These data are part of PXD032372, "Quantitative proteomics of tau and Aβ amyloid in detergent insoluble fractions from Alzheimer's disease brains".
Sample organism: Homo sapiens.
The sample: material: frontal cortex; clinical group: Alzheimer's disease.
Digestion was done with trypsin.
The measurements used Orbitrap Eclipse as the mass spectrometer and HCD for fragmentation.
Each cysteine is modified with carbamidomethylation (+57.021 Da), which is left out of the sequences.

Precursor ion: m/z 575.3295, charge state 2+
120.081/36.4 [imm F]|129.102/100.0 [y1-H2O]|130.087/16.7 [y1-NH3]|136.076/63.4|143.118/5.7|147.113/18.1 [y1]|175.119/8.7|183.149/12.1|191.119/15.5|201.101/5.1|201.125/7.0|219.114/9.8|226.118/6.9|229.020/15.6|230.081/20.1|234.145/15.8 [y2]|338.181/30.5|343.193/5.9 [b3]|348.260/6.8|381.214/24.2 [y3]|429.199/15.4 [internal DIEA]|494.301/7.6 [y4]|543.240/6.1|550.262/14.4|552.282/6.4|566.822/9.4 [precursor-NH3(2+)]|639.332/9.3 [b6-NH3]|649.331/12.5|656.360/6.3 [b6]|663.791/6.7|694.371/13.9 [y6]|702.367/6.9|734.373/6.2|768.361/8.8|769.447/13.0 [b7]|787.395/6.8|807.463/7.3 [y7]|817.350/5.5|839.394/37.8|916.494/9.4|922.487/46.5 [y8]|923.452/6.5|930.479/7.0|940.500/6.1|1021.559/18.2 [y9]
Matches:
  KVDIEAIFSK (prob. 99%)
Theoretical neutral mass: 1148.6441 Da; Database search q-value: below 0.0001; Order not fixed by the main ion series: E5-A6